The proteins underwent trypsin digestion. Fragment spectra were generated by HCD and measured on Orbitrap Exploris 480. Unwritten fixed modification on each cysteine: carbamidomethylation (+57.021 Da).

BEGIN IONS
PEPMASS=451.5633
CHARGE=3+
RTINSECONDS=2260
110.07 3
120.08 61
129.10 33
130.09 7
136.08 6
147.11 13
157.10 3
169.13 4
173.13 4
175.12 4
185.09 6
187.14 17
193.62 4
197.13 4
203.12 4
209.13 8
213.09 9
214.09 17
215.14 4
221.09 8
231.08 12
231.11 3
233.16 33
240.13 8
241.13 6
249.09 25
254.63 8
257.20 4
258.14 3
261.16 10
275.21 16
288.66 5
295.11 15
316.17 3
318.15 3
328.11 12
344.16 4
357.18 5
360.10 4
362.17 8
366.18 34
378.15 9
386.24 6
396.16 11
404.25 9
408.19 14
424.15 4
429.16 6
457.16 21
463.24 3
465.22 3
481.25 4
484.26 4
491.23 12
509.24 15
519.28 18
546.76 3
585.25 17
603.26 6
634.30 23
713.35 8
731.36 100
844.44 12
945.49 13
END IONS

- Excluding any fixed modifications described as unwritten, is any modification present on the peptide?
  Yes, this peptide carries oxidation on M3.

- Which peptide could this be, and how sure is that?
  LFM[Oxidation]TLPDDEKK
Posterior probability: 0.99

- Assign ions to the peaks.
  120.08	Imm-F
129.10	y1-H2O
130.09	y1-NH3
147.11	y1
185.09	int(PD-CO)
187.14	int(TL-CO)
193.62	y3-H2O²⁺
197.13	int(TL-H2O)
213.09	int(PD)
215.14	int(TL)
221.09	int(M[Oxidation]T-CO)
231.08	int(M[Oxidation]T-H2O)
233.16	a2
240.13	int(EK-H2O)
249.09	int(M[Oxidation]T)
257.20	y2-H2O
258.14	int(EK)
261.16	b2
275.21	y2
295.11	int(FM[Oxidation])
328.11	int(PDD)
344.16	int(M[Oxidation]TL-H2O)
357.18	y6-H2O²⁺
360.10	int(DDE)
362.17	int(M[Oxidation]TL)
366.18	y6²⁺
378.15	int(FM[Oxidation]T-H2O)
386.24	y3-H2O
396.16	int(FM[Oxidation]T)
404.25	y3
408.19	b3
457.16	int(PDDE)
481.25	a4
491.23	b4-H2O
509.24	b4
519.28	y4
546.76	y9²⁺
585.25	int(PDDEK)
634.30	y5
713.35	y6-H2O
731.36	y6
844.44	y7
945.49	y8

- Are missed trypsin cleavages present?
  1 in total, after K10.

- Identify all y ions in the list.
  y1, y2, y3, y4, y5, y6, y7, y8 and y9.

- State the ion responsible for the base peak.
  The ion observed at m/z 731.36 is y6. It represents the last 6 residues (PDDEKK), charge 1+.